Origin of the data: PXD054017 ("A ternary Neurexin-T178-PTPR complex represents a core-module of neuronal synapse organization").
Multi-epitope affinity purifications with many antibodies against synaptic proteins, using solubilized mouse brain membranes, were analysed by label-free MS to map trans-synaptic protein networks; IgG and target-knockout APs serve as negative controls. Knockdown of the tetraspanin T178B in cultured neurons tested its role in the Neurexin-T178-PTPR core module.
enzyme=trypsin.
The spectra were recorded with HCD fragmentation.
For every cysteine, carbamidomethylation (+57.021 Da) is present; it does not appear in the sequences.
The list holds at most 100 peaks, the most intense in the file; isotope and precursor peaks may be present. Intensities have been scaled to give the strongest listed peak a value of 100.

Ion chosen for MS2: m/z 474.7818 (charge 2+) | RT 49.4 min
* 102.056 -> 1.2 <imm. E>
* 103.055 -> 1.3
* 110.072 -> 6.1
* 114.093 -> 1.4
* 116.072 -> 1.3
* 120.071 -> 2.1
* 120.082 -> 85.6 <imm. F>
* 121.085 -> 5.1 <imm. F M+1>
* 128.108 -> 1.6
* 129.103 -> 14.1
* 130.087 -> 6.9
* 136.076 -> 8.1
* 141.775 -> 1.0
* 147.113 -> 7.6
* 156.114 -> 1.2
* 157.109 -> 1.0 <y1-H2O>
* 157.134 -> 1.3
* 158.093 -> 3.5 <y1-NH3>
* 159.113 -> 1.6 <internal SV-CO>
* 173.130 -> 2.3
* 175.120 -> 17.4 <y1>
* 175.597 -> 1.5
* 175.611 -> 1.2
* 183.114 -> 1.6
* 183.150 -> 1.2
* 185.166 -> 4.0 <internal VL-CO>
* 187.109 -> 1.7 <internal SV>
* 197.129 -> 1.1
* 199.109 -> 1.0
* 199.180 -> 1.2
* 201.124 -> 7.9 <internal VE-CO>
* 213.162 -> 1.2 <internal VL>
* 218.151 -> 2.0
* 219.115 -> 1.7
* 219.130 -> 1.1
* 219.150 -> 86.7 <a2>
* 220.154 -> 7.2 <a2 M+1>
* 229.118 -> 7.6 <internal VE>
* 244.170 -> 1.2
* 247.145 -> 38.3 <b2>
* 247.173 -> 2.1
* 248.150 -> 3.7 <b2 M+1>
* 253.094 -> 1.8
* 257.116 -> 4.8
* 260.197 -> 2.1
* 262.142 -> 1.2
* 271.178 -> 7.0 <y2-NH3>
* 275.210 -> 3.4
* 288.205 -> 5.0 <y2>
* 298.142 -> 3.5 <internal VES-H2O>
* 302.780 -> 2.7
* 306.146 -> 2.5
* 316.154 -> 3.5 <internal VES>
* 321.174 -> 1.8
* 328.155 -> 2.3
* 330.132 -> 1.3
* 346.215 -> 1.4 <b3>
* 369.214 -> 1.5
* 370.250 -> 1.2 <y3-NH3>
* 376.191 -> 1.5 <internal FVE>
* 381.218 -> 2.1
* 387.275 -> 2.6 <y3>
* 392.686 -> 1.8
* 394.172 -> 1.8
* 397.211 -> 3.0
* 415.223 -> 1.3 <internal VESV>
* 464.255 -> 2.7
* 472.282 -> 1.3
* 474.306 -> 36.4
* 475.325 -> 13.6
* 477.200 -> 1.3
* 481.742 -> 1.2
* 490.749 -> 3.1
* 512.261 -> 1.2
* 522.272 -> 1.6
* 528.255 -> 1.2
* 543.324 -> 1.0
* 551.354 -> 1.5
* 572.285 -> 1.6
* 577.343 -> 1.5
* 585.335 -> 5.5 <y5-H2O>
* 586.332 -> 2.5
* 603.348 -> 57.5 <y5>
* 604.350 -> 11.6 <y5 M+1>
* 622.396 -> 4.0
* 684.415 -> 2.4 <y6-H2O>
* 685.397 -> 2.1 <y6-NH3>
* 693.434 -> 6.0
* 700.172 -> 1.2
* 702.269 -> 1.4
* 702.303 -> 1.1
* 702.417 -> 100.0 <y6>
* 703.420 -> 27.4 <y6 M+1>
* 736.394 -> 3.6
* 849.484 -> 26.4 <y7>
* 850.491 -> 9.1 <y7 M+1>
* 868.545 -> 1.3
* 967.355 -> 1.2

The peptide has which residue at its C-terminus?
Arginine, written R.

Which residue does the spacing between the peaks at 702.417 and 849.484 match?
The residue matching the gap of 147.067 is phenylalanine (F), residue mass 147.068.

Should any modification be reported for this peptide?
No modifications to list.

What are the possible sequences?
VFVESVLR (firm, 99%)

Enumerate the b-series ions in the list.
b2 and b3.

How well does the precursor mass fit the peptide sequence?
m/z calculated: 474.7793. Resulting error: +5.3 ppm.

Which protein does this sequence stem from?
V-type proton ATPase subunit C 1 (Atp6v1c1, Q9Z1G3, Mus musculus), residues 302 to 309; the same sequence is also encoded elsewhere (other genes: 4).

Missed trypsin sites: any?
It has none.